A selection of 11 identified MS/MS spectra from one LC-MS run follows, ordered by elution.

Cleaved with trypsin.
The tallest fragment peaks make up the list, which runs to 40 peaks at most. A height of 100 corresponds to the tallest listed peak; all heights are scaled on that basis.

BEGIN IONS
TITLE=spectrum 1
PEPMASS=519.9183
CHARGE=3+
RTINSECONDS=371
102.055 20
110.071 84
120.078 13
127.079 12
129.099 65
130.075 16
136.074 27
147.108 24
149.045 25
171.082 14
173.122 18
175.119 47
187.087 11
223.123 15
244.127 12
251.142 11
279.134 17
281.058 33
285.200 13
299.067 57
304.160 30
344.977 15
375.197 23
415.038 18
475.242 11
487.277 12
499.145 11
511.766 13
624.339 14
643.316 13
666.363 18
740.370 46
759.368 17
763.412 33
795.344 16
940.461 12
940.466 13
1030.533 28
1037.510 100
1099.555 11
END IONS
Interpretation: RHDQEEPSGTVFR, 90%
Error: -0.1 ppm
Intensity explained: 24%
Peaks accounted for:
ion	m/z
immonium E	102.06
immonium H	110.07
immonium F	120.08
y1	175.12
y6	666.36
y7	763.41
b6	795.34

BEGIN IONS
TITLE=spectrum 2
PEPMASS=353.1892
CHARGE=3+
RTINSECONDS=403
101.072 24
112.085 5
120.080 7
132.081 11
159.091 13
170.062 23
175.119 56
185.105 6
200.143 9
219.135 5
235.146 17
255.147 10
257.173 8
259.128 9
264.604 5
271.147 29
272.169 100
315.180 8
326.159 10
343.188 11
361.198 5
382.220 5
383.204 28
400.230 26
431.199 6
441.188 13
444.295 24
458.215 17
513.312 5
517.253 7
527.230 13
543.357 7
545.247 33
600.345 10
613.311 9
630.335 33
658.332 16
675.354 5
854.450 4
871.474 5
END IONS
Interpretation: WRDSLQPR, 99%
Error: -0.7 ppm
Intensity explained: 70%
Peaks accounted for:
ion	m/z
immonium Q	101.07
immonium R-17	112.09
immonium W	159.09
y1	175.12
y2-17	255.15
y2	272.17
b2-17	326.16
b2	343.19
y3-18	382.22
y3-17	383.20
y3	400.23
b3-17	441.19
b3	458.22
y4	513.31
a4	517.25
b4-18	527.23
b4	545.25
y5	600.35
a5	630.34
b5	658.33
y7-17	854.45
y7	871.47

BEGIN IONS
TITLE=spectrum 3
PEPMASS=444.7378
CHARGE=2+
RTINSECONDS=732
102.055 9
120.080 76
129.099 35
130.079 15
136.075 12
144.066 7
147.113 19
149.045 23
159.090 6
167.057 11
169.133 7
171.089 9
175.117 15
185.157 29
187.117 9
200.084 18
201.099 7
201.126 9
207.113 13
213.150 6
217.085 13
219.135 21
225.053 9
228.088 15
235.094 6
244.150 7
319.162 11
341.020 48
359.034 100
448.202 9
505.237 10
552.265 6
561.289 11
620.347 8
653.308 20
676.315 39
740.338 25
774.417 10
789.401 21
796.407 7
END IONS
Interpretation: VLDIEGDK, 99%
Error: +1.2 ppm
Intensity explained: 16%
Peaks accounted for:
ion	m/z
immonium E	102.06
y1	147.11
y3	319.16
y4	448.20
y5	561.29
y6	676.32
y7	789.40

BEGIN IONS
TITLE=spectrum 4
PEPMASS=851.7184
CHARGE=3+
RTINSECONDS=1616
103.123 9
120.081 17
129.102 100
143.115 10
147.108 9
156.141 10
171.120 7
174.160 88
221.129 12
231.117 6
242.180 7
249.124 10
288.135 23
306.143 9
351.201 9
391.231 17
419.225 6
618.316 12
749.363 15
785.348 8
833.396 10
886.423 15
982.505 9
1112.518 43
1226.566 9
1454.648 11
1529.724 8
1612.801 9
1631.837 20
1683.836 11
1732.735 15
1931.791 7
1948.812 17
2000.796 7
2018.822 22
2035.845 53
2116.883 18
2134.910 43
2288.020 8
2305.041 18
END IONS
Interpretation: FTGIVSSEYDNNNPEHMSNLER, 99%
Error: +3.8 ppm
Intensity explained: 53%
Peaks accounted for:
ion	m/z
immonium F	120.08
a2	221.13
b2-18	231.12
b2	249.12
b3-18	288.14
b3	306.14
b4	419.23
y5	618.32
y6	749.36
y13^2	785.35
y7	886.42
y9	1112.52
y10	1226.57
y12	1454.65
y14	1732.74
y16-17	1931.79
y16	1948.81
y17-17	2018.82
y17	2035.85
y18-18	2116.88
y18	2134.91
y20	2305.04

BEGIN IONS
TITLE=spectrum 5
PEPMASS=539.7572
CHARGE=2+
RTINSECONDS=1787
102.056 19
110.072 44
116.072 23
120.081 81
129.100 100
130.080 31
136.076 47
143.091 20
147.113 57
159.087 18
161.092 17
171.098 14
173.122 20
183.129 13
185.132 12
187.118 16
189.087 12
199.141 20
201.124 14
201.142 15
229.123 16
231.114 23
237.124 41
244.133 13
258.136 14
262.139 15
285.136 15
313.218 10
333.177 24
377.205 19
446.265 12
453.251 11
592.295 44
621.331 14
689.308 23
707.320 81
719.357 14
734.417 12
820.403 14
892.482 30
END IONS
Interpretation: [Gln->pyro-Glu]-QFLDSQTEK, 99%
Error: +1.8 ppm
Intensity explained: 36%
Peaks accounted for:
ion	m/z
immonium E	102.06
immonium F	120.08
y1	147.11
a2	231.11
y4-18^2	244.13
y3	377.21
y5	592.30
y6-18	689.31
y6	707.32
y7	820.40

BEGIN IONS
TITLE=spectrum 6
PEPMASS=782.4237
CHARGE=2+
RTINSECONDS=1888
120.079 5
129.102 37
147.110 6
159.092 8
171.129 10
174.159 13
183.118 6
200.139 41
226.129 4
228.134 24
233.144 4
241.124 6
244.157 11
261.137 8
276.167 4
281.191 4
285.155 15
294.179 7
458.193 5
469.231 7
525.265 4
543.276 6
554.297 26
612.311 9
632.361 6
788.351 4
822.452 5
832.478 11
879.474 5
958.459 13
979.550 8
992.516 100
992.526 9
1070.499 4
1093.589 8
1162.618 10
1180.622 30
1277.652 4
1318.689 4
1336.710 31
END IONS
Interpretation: NIGVSNFTVEDLKK, 99%
Error: +1.5 ppm
Intensity explained: 44%
Peaks accounted for:
ion	m/z
immonium F	120.08
y1-18	129.10
a2	200.14
b2	228.13
b3	285.16
y5	632.36
y7	832.48
y8	979.55
y9	1093.59
y10-18	1162.62
y10	1180.62
y12-18	1318.69
y12	1336.71

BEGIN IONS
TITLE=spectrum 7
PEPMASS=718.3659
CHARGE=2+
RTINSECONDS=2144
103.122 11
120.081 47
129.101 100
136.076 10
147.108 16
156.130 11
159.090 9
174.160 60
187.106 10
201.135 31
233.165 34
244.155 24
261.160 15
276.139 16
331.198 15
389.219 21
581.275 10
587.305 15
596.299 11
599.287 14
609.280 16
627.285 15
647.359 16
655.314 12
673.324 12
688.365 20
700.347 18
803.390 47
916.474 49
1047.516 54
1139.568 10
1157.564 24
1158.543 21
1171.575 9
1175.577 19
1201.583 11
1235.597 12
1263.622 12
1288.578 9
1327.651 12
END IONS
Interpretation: LFQMLDTQQSPK, 99%
Error: -0.3 ppm
Intensity explained: 53%
Peaks accounted for:
ion	m/z
immonium F	120.08
y1-18	129.10
a2	233.17
b2	261.16
y3	331.20
b3	389.22
y6	688.37
y7	803.39
y8	916.47
y9	1047.52
y10-18	1157.56
y10-17	1158.54
y10	1175.58

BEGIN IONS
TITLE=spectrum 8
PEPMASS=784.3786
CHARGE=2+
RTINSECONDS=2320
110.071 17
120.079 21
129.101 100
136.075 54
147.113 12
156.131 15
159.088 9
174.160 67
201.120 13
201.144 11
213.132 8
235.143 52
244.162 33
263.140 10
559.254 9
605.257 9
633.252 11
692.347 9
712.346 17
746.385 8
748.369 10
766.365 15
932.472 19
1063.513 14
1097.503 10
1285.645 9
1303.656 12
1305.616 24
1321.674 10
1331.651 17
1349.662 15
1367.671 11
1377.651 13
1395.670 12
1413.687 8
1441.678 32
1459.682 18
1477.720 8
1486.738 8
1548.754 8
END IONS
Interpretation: YVGGQMSVEMEIPK, 90%
Error: +0.3 ppm
Intensity explained: 43%
Peaks accounted for:
ion	m/z
y1-18	129.10
immonium Y	136.08
y1	147.11
a2	235.14
y2	244.16
b2	263.14
y6	746.39
y8	932.47
y9	1063.51
y12	1305.62

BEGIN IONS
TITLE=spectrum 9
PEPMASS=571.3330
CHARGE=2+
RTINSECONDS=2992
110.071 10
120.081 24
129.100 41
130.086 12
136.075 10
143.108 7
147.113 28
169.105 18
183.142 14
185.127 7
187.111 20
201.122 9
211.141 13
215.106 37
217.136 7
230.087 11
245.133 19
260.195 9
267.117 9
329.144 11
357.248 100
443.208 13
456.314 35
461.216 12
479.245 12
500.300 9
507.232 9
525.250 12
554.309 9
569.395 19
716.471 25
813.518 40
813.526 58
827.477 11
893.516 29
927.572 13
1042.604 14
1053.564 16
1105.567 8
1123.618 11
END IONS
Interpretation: VDNPFIVPLK, 99%
Error: -2.5 ppm
Intensity explained: 58%
Peaks accounted for:
ion	m/z
immonium F	120.08
y1-18	129.10
y1-17	130.09
y1	147.11
a2	187.11
b2	215.11
y2	260.20
b3	329.14
y3	357.25
y4	456.31
y5	569.40
y6	716.47
y7	813.53
y8	927.57
y9	1042.60

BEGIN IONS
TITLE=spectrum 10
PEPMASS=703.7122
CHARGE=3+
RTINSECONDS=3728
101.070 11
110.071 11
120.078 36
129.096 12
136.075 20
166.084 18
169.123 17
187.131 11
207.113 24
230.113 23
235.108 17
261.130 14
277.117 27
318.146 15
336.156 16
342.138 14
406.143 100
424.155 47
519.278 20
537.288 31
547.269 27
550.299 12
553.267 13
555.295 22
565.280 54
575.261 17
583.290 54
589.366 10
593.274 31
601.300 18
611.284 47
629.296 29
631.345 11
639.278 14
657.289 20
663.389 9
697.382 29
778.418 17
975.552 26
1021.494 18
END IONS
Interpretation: HVAELLDQDLPVLIYAGDK, 90%
Error: -0.3 ppm
Intensity explained: 14%
Peaks accounted for:
ion	m/z
immonium Q	101.07
immonium H	110.07
immonium Y	136.08
b5	550.30
y5	553.27
b6	663.39
b7	778.42
y9	975.55
b9	1021.49

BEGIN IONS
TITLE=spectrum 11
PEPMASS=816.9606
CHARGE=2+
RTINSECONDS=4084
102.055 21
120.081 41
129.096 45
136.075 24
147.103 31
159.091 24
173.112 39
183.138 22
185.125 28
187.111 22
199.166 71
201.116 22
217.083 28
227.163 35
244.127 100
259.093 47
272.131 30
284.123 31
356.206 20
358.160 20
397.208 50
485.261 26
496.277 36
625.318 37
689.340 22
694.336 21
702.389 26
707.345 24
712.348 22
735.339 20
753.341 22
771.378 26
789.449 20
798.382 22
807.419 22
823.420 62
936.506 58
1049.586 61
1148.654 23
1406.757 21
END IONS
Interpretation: LIEEVIIGEEIFTK, 90%
Error: +2.7 ppm
Intensity explained: 25%
Peaks accounted for:
ion	m/z
immonium E	102.06
immonium F	120.08
internal EEV	358.16
b4	485.26
y7	823.42
y8	936.51
y9	1049.59
y10	1148.65
y12	1406.76